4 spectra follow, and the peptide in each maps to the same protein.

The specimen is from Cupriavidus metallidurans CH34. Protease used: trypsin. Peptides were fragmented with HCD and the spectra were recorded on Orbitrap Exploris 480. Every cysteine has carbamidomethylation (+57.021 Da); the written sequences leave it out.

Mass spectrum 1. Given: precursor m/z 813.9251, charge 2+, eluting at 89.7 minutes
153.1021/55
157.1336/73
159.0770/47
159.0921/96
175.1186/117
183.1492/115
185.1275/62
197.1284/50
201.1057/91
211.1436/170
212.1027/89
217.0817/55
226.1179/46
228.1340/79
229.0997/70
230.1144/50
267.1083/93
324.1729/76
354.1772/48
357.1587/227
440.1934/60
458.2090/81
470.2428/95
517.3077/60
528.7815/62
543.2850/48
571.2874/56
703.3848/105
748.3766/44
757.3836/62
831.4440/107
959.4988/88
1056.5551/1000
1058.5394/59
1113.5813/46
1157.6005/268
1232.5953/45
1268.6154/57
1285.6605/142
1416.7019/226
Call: LPMQTPQQWATAVR
Match probability: 99%
Other contenders: none found
Labelled peaks:
* 159.09 = W immonium
* 175.12 = y1
* 183.15 = a2
* 201.11 = int. PM-CO
* 211.14 = b2
* 212.10 = int. QT-H2O
* 226.12 = int. PQ
* 229.10 = int. PM
* 230.11 = int. QT
* 324.17 = b3-H2O
* 354.18 = int. PQQ
* 357.16 = int. PMQ
* 458.21 = int. PMQT
* 470.24 = b4
* 517.31 = y5
* 528.78 = y9++
* 571.29 = b5
* 703.38 = y6
* 748.38 = y13-H2O++
* 757.38 = y13++
* 831.44 = y7
* 959.50 = y8
* 1056.56 = y9
* 1157.60 = y10
* 1285.66 = y11
* 1416.70 = y12

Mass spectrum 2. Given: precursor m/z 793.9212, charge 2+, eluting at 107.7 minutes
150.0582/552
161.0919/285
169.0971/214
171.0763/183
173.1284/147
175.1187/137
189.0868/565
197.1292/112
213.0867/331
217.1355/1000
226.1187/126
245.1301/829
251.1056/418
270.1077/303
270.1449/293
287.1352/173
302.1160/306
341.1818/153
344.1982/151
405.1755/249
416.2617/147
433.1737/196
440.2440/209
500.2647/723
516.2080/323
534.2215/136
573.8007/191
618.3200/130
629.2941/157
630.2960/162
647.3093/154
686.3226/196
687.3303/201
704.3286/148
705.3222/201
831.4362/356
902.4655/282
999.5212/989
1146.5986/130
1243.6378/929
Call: MIVPFPAGGVSDAVAR
Match probability: 99%
Other contenders: none found
Labelled peaks:
* 169.10 = int. PA
* 175.12 = y1
* 197.13 = int. VP
* 217.14 = a2
* 226.12 = int. PAG
* 245.13 = b2
* 344.20 = b3
* 416.26 = y4
* 500.26 = y11++
* 573.80 = y12++
* 618.32 = y6
* 831.44 = y9
* 902.47 = y10
* 999.52 = y11
* 1146.60 = y12
* 1243.64 = y13

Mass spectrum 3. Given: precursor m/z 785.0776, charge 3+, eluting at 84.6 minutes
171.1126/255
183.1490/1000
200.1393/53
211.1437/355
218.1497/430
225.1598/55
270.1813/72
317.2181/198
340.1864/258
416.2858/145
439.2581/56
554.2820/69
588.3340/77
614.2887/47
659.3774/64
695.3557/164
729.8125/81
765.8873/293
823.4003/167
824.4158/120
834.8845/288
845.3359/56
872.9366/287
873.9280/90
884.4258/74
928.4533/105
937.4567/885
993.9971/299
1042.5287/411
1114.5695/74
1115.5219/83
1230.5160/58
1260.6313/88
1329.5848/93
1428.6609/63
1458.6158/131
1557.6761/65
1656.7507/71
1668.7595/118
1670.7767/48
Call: LGVPIEVDNRPGASGTMAGDVVAK
Match probability: 99%
Other contenders: none found
Labelled peaks:
* 171.11 = b2
* 183.15 = int. PI-CO
* 200.14 = y2-H2O
* 211.14 = int. PI
* 218.15 = y2
* 270.18 = b3
* 317.22 = y3
* 340.19 = int. PIE
* 416.29 = y4
* 439.26 = int. VPIE
* 554.28 = int. PIEVD
* 588.33 = y6
* 659.38 = y7
* 695.36 = y21+++
* 765.89 = y16++
* 823.40 = y17++
* 872.94 = y18++
* 928.45 = y19-H2O++
* 937.46 = y19++
* 994.00 = y20++
* 1042.53 = y21++
* 1260.63 = y14

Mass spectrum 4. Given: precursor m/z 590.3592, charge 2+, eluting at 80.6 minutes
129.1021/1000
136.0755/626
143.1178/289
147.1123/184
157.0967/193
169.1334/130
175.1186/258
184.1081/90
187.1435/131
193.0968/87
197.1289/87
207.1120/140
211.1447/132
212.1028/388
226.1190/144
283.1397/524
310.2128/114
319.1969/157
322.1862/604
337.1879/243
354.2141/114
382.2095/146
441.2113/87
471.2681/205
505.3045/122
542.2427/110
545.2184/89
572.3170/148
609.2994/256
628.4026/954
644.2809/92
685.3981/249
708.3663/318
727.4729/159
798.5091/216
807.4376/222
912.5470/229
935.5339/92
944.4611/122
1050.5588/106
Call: GLPNAVPLVTAK
Match probability: 99%
Other contenders: none found
Labelled peaks:
* 129.10 = y1-H2O
* 143.12 = a2
* 147.11 = y1
* 283.14 = int. PNA
* 310.21 = int. VPL
* 319.20 = y3
* 354.21 = a4
* 382.21 = b4
* 505.30 = y10++
* 628.40 = y6
* 727.47 = y7
* 798.51 = y8
* 912.55 = y9
Probably co-isolated: GVLGYTEDKVVATDFR [z=3] - b2 157.10, y1 175.12, y2 322.19, y5 609.30, y6 708.37, y7 807.44, y8 935.53, y9 1050.56

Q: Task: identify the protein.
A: Extra-cytoplasmic Solute Receptor (bug, Q1LI94).

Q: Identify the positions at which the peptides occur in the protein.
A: MIVPFPAGGVSDAVAR (83-98), LGVPIEVDNRPGASGTMAGDVVAK (108-131), LPMQTPQQWATAVR (182-195), GLPNAVPLVTAK (222-233).

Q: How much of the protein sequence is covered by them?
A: 66 of 372 residues (18%).